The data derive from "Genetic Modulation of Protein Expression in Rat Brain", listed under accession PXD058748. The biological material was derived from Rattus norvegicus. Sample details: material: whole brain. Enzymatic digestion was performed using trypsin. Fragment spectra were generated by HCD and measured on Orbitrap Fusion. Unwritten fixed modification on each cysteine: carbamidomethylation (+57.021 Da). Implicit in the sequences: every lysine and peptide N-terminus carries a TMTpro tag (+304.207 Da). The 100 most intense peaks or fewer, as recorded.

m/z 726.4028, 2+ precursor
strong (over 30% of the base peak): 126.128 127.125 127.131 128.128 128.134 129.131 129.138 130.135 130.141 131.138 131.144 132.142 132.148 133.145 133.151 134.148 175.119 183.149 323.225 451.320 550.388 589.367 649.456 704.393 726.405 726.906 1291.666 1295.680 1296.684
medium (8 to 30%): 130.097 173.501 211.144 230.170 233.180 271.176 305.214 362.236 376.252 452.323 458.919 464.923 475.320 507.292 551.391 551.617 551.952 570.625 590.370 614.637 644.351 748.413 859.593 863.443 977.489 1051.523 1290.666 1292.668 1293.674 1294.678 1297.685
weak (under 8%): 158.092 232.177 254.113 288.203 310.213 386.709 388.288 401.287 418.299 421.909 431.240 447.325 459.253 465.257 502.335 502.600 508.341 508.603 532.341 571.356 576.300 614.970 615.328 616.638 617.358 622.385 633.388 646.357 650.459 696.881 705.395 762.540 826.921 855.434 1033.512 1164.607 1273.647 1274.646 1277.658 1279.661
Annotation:
y(1): 175.119
y(2): 288.203
y(3): 401.287
y(4): 502.335
y(5): 589.367
y(6): 704.393
y(9): 977.489
b(1): 362.236
b(2): 475.320
b(3): 532.341
b(4): 633.388
b(5): 748.413
b(6): 863.443
b(8): 1051.523
b(9): 1164.607
y(1)-NH3: 158.092
y(2)-NH3: 271.176
y(5)-H2O: 571.356
b(8)-H2O: 1033.512
a(2): 447.325
precursor++: 726.405
intact tag: 305.214
reporter: 126.128
reporter: 127.125
reporter: 127.131
reporter: 128.128
reporter: 128.134
reporter: 129.131
reporter: 129.138
reporter: 130.135
reporter: 130.141
reporter: 131.138
reporter: 131.144
reporter: 132.142
reporter: 132.148
reporter: 133.145
reporter: 133.151
reporter: 134.148
y(5) M+1: 590.370
y(6) M+1: 705.395
precursor++ M+1: 726.906
Match: GLGTDDSTLIR
Estimated probability: 99%
Modified residues: only the fixed ones; Theoretical neutral mass: 1450.7952 Da; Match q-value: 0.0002; Species: Rattus norvegicus; Observed mass: 1450.791 Da; Order taken from the database: none